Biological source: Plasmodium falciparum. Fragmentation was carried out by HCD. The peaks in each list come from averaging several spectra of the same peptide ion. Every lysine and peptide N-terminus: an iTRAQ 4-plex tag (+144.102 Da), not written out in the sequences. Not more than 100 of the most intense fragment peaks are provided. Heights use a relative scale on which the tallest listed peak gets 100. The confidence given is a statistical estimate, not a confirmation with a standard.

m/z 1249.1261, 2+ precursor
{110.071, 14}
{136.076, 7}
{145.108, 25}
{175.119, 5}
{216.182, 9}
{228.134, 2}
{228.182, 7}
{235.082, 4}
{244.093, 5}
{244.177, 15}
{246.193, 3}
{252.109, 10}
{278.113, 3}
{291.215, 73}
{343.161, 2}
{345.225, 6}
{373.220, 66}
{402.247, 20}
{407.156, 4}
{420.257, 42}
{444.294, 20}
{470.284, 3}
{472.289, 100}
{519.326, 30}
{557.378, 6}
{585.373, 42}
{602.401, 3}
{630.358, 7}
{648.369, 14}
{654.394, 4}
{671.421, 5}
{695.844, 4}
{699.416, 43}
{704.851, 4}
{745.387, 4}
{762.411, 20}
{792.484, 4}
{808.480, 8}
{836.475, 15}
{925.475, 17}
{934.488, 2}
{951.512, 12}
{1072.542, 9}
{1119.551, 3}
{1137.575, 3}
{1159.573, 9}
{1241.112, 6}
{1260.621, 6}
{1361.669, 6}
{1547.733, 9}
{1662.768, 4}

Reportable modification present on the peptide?
No modifications to list.

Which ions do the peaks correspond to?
[(291.215, "y1 +K"), (420.257, "y2 +E"), (519.326, "y3 +V"), (648.369, "y4 +E"), (762.411, "y5 +N"), (925.475, "y6 +Y"), (1072.542, "y7 +F"), (1159.573, "y8 +S"), (1260.621, "y9 +T"), (1361.669, "y10 +T"), (1547.733, "y12 +GE"), (244.177, "b1 +V"), (373.220, "b2 +E"), (472.289, "b3 +V"), (585.373, "b4 +L"), (699.416, "b5 +N"), (836.475, "b6 +H"), (402.247, "y2-H2O"), (630.358, "y4-H2O"), (745.387, "y5-NH3"), (1119.551, "b9-NH3"), (704.851, "b12-NH3^2+"), (216.182, "a1"), (345.225, "a2"), (444.294, "a3"), (557.378, "a4"), (671.421, "a5"), (808.480, "a6"), (228.134, "LN internal"), (244.093, "NE internal"), (252.109, "NH internal"), (278.113, "YN internal"), (343.161, "NEV internal"), (407.156, "YNE internal"), (110.071, "immonium H"), (136.076, "immonium Y"), (145.108, "cleaved tag")]

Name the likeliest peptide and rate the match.
VEVLNHNGETTSFYNEVEK
Confidence: confident

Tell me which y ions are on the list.
y1, y2, y3, y4, y5, y6, y7, y8, y9, y10 and y12.

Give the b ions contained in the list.
b1, b2, b3, b4, b5 and b6.

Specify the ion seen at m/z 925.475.
The ion observed at m/z 925.475 is y6. It represents the last 6 residues (YNEVEK), charge 1+.